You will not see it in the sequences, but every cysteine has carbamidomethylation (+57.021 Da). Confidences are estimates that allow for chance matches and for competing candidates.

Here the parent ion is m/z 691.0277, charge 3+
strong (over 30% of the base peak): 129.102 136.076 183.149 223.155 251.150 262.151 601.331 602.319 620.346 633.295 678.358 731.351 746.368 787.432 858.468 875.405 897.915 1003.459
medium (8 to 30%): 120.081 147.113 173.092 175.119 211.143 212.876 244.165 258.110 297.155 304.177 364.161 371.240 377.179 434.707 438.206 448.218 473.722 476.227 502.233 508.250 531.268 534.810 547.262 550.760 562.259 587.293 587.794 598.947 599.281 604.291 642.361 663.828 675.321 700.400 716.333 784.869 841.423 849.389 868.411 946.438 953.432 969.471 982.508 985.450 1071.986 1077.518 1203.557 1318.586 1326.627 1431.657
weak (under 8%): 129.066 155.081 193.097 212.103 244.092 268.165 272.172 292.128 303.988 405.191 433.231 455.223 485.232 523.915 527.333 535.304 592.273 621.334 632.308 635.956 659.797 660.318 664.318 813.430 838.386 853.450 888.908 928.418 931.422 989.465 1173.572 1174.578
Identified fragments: 147.113 -> y1 +K, 601.331 -> y6, 700.400 -> y7 +V, 787.432 -> y8 +S, 858.468 -> y9 +A, 534.810 -> y11++ +PL, 405.191 -> b4, 476.227 -> b5 +A, 547.262 -> b6 +A, 675.321 -> b8 +GA, 875.405 -> b10 +AE, 438.206 -> b10++, 946.438 -> b11 +A, 473.722 -> b11++, 1003.459 -> b12 +G, 502.233 -> b12++, 550.760 -> b13++ +P, 129.102 -> y1-H2O, 985.450 -> b12-H2O, 258.110 -> EAG internal, 268.165 -> GPL internal, 297.155 -> PAQ internal, 455.223 -> PAQSA internal
Sequence: (-17.03)-QGVHAAGAAEAGPLASVPAQSAK
Assignment confidence: 99%
Modified residues: cyclisation to pyroglutamate on the N-terminus
Formula: C89H143N27O30
Calculated mass: 2070.0494 Da
Error: +5.7 ppm
Matched intensity: 30%
Bonds covered: 13 of 22
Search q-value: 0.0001
Neutral mass: 2070.061 Da

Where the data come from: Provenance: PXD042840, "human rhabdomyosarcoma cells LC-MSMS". Sample origin: Homo sapiens. Experimental condition: run type: blank. The protein sample was treated with trypsin for digestion. Tandem mass spectra were obtained on Q Exactive HF by means of HCD fragmentation.